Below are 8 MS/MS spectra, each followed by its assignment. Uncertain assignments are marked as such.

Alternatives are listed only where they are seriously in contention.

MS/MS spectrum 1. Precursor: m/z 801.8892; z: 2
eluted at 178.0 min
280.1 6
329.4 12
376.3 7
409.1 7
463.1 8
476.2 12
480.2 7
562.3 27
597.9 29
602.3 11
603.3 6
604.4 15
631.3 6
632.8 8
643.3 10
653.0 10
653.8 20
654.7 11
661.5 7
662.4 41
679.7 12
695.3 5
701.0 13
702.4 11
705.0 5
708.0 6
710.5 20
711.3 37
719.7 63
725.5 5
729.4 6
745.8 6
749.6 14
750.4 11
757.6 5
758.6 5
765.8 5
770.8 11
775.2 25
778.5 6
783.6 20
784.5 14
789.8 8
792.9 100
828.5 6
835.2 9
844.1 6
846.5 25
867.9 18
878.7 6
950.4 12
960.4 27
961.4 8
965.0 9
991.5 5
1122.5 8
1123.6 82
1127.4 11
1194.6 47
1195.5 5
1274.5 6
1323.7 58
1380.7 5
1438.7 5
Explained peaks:
y2: 280.1
b1: 329.4
y3: 409.1
b2: 476.2
y4: 480.2
b3: 604.4
y5 or b4-H2O: 643.3
b4: 661.5
b5-H2O: 757.6
b5: 775.2
p-H2O++: 792.9
b6: 846.5
b7: 960.4
b7 M+1: 961.4
b8: 1123.6
y10: 1127.4
b9: 1194.6
b9 M+1: 1195.5
y11: 1274.5
b10: 1323.7
Ranked matches: {"[+229.1629]-VFQGNANYAENF": "99%"}

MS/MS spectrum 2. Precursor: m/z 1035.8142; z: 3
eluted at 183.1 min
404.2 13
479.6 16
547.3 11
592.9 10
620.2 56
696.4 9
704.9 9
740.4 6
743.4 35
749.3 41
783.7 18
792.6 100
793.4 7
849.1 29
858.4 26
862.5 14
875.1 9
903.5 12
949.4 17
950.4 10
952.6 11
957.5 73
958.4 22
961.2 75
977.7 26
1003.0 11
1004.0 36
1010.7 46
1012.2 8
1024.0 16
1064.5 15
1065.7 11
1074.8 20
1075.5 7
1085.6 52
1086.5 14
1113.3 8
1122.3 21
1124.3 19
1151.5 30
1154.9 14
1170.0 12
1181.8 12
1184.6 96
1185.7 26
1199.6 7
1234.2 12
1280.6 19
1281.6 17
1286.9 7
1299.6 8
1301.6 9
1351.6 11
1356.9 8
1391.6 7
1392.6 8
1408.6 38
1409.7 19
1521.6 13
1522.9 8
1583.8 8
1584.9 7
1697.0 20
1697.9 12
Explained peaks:
y3: 404.2
b3: 547.3
b9++: 592.9
y5: 620.2
y12++: 704.9
b5: 743.4
y6: 749.3
b13++: 792.6
b14++: 849.1
b6: 858.4
y7: 862.5
y15++: 875.1
y16++: 903.5
y8: 949.4
y8 M+1: 950.4
b7: 957.5
b7 M+1: 958.4
y17++: 961.2
b16++: 977.7
y18++: 1010.7
b17-H2O++: 1012.2
y9: 1064.5
y9 M+1: 1065.7
y19++: 1074.8
b8: 1085.6
b8 M+1: 1086.5
b19-H2O++: 1113.3
b19++: 1122.3
y20++: 1124.3
y10: 1151.5
y21++: 1181.8
b9: 1184.6
b9 M+1: 1185.7
b21-H2O++: 1234.2
y11: 1280.6
b22++: 1286.9
b10: 1299.6
y12-NH3: 1391.6
y12-NH3 M+1: 1392.6
y12: 1408.6
y12 M+1: 1409.7
y13: 1521.6
b13: 1583.8
b13 M+1: 1584.9
b14: 1697.0
b14 M+1: 1697.9
Ranked matches: {"[+229.1629]-SDDPVDVQVN[+0.9840]GNLIQESDSLESEDNR picked at isotope +1": "85%"}

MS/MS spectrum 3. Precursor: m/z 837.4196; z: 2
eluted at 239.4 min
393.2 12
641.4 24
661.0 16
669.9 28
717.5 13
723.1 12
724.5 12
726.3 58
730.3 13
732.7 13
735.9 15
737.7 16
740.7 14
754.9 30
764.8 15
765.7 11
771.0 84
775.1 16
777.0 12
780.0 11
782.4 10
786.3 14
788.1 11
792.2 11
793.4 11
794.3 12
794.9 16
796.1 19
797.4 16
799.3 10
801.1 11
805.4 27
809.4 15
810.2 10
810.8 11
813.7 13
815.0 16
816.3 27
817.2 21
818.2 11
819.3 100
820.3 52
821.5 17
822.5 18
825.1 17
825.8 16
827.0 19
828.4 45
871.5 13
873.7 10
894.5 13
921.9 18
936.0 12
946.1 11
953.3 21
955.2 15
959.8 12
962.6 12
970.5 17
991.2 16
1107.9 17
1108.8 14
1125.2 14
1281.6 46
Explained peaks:
y4: 393.2
y8: 797.4
p-H2O++: 828.4
b11: 1281.6
Ranked matches: {"[+229.1629]-LDAGSFGTM[+15.9949]GVGLGF": "40%"}

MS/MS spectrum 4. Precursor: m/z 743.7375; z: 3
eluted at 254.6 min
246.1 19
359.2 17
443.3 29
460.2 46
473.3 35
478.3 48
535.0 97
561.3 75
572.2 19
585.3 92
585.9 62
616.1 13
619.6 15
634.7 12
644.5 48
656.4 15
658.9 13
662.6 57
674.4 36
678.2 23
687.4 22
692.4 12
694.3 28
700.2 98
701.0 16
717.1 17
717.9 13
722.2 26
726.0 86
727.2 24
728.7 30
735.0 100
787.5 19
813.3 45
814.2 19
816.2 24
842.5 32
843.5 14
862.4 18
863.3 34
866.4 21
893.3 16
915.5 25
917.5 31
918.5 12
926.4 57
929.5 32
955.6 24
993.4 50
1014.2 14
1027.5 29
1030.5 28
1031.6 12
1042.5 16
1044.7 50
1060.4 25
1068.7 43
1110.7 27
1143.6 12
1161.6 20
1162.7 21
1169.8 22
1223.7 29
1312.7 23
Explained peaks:
b9++: 585.3
b4: 656.4
b6: 842.5
b6 M+1: 843.5
b14++: 893.3
b7: 955.6
b16++: 993.4
y9: 1060.4
b8: 1068.7
y10: 1161.6
b9: 1169.8
Ranked matches: {"[+229.1629]-VVPMADIITPNQFEAELL": "90%"}

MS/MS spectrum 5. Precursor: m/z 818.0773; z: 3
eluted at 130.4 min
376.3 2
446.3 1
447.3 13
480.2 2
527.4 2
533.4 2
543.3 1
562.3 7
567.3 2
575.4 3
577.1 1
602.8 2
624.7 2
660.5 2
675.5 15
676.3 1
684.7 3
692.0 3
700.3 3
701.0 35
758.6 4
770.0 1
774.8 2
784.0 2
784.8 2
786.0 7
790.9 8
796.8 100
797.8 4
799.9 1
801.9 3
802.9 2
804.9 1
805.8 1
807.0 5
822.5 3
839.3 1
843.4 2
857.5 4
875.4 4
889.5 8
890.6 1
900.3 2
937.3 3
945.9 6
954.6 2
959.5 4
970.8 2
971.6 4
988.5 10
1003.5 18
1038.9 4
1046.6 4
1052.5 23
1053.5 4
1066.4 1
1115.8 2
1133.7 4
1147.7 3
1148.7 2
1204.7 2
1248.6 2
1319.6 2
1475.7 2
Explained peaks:
y1: 376.3
y2: 447.3
y3: 562.3
y9++: 602.8
b10++: 660.5
y4: 675.5
y4 M+1: 676.3
y11++: 701.0
y12++: 758.6
b13-H2O++: 807.0
y5: 822.5
b14++: 889.5
b15++: 945.9
y6: 959.5
b16++: 1003.5
b17++: 1038.9
b7: 1052.5
b7 M+1: 1053.5
y8: 1133.7
y9: 1204.7
b9: 1248.6
b10: 1319.6
Ranked matches: {"[+229.1629]-MATM[+15.9949]QEDPVASSHFIDAK[+229.1629]": "90%", "[+229.1629]-M[+15.9949]ATMQEDPVASSHFIDAK[+229.1629]": "10%"}

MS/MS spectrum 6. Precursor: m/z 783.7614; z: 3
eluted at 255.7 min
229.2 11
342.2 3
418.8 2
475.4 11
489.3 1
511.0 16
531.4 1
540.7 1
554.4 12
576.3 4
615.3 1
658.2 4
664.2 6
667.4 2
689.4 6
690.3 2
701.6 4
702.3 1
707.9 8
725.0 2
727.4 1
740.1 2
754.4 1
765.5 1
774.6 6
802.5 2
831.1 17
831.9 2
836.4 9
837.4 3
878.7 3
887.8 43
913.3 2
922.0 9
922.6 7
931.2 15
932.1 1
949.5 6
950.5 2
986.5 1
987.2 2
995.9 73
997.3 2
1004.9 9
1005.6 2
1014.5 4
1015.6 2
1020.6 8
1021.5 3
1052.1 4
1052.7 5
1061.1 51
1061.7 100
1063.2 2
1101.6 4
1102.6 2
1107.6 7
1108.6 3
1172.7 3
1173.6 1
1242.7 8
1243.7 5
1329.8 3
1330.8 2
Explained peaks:
y2: 229.2
y3: 342.2
b7++: 475.4
b8++: 511.0
b9++: 554.4
y5: 576.3
b13++: 774.6
y7: 802.5
b14++: 831.1
b6: 836.4
b6 M+1: 837.4
b15++: 887.8
b16-H2O++: 922.0
b16++: 931.2
b7: 949.5
b7 M+1: 950.5
b17-H2O++: 995.9
b17++: 1004.9
b8: 1020.6
b8 M+1: 1021.5
b18-H2O++: 1052.1
b18++: 1061.1
b9: 1107.6
b9 M+1: 1108.6
y11: 1242.7
y11 M+1: 1243.7
y12: 1329.8
y12 M+1: 1330.8
Ranked matches: {"[+229.1629]-ATESAFIASPEDVLISFLPL": "90%"}

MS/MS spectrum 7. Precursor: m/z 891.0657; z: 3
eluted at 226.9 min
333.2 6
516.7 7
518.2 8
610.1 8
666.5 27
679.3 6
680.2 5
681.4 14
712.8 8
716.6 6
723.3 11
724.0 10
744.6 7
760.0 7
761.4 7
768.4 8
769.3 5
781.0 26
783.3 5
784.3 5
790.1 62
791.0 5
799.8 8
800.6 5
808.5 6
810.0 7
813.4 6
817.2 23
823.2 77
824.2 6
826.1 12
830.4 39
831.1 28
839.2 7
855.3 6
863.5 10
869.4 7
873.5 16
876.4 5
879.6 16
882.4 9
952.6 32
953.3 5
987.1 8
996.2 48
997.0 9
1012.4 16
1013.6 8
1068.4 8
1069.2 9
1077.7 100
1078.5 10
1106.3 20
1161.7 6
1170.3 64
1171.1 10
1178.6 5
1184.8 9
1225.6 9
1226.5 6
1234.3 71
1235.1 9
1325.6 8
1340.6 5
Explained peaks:
y2: 333.2
y4: 518.2
b8++: 666.5
y5: 681.4
b9++: 723.3
b4: 761.4
y6: 768.4
y6 M+1: 769.3
b10++: 781.0
b11++: 830.4
b5: 876.4
b13++: 952.6
b14-H2O++: 987.1
b14++: 996.2
y8: 1012.4
b15++: 1077.7
b16++ or y17++: 1106.3
b17++: 1170.3
b18++: 1234.3
y11: 1340.6
Ranked matches: {"[+229.1629]-ETWDDRWINDVEDSYGQQW": "99%"}

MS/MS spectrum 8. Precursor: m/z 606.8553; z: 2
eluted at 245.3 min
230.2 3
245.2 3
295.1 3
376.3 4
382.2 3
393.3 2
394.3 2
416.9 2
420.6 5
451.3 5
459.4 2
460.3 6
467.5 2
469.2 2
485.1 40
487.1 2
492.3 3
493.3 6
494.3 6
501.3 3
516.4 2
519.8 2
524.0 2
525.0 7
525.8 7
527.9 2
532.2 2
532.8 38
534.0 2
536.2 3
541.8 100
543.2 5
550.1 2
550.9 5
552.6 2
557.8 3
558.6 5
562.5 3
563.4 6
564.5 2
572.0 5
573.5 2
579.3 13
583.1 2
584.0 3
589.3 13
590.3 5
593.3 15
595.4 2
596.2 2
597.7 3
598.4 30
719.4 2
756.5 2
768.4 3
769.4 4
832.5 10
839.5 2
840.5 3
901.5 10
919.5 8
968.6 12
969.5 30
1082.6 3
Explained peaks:
y2: 245.2
b2: 492.3
b4: 768.4
b5: 839.5
b6: 968.6
Ranked matches: {"[+229.1629]-YVYIAELL": "80%"}

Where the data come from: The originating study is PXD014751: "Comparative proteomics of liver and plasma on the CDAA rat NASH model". Sample species: Rattus norvegicus. The digest was prepared with trypsin. The peptide ions were fragmented by CID; the mass spectrometer was Orbitrap Fusion Lumos. Fragments were measured at unit resolution, so match them within 0.5 m/z.